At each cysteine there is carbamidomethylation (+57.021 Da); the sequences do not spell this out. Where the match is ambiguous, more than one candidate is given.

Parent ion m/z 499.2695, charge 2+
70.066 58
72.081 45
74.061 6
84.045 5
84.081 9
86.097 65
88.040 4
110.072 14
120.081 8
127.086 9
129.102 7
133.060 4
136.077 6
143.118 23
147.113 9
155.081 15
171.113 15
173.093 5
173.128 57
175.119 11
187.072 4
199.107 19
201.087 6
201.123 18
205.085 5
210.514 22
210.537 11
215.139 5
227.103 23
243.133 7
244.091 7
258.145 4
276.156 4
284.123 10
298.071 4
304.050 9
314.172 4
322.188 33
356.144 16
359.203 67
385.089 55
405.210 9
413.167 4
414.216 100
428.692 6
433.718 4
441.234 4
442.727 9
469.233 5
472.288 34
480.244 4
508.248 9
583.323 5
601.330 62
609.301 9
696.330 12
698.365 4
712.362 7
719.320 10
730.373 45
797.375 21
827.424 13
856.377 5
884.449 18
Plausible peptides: {"LGPEEIPSR": "99%"}
PTMs: none
Chemical formula: C43H72N12O15
Calculated monoisotopic mass: 996.5240 Da
Precursor mass error: +0.4 ppm
Intensity explained: 59%
Peak identities: imm P (70.066); imm E-18 (84.045); imm L/I (86.097); internal-GP-28 (127.086); a(2) (143.118); internal-GP (155.081); b(2) (171.113); y(1) (175.119); internal-PE-28 (199.107); internal-EI-28 (215.139); internal-PE (227.103); internal-EI (243.133); internal-GPE (284.123); internal-PEE (356.144); y(3) (359.203); y(7)-18^2 (405.210); internal-GPEE (413.167); y(7)^2 (414.216); y(8)-18^2 (433.718); y(8)^2 (442.727); y(4) (472.288); y(5)-18 (583.323); y(5) (601.330); y(6)-18 (712.362); y(6) (730.373); y(7) (827.424); y(8) (884.449)
Probably co-isolated: SLTSTADFR/2 at m/z 499.25, with b(2) (201.123); y(2) (322.188); y(4) (508.248); y(5) (609.301); y(6) (696.330); y(7) (797.375)

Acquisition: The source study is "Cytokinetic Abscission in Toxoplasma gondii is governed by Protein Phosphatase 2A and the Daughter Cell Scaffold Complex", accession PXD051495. The material is from Toxoplasma gondii. Peptides were generated by digestion with trypsin. Acquisition was done on Q Exactive HF.